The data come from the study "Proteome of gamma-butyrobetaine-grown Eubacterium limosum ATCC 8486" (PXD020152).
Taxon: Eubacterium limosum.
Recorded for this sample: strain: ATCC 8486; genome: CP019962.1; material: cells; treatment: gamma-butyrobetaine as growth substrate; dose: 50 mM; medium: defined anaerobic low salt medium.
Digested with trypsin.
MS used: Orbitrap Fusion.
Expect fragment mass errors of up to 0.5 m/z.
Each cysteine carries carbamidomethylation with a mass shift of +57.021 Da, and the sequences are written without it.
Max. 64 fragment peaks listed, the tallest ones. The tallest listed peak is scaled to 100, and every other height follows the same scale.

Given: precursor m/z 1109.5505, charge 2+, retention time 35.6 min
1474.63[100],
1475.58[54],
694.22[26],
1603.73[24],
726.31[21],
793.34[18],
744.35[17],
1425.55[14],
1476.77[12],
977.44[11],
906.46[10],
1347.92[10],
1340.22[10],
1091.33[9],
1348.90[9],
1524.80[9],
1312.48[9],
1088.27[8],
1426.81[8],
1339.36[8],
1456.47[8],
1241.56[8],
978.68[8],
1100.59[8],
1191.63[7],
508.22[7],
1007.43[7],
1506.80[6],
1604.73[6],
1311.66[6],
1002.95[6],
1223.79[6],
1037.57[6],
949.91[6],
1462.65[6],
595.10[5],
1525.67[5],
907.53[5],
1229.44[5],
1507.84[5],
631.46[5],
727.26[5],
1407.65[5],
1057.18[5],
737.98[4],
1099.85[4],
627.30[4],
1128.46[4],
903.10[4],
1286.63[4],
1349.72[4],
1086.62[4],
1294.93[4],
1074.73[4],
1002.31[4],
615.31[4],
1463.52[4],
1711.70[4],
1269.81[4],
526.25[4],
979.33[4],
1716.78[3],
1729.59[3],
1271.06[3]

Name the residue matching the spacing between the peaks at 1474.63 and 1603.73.
Subtraction gives 129.10, which matches the residue mass of glutamate (E) (129.04).

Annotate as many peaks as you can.
508.22: y5 | 694.22: y7 +GE | 793.34: y8 +V | 906.46: y9 +I | 977.44: y10 +A | 1191.63: y12 +TL | 1474.63: y15 +PGE | 737.98: y15^2+ | 1603.73: y16 +E | 1716.78: y17 +L | 615.31: b6 | 744.35: b7 +E | 1128.46: b11 | 1241.56: b12 +L | 1524.80: b15 +AIV | 726.31: b7-H2O | 1407.65: b14-H2O | 1506.80: b15-H2O | 727.26: b7-H2O iso1 | 907.53: y9 iso1 | 1475.58: y15 iso1 | 1507.84: b15-H2O iso1 | 1525.67: b15 iso1 | 1604.73: y16 iso1

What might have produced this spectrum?
DVSLSLEPGETLAIVGESGCGK [very strong, 99%]

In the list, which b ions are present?
b6, b7, b11, b12 and b15.

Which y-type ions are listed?
y5, y7, y8, y9, y10, y12, y15, y16 and y17.

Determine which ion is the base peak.
The m/z 1474.63 peak is y15, meaning the last 15 residues (PGETLAIVGESGCGK), charge 1+.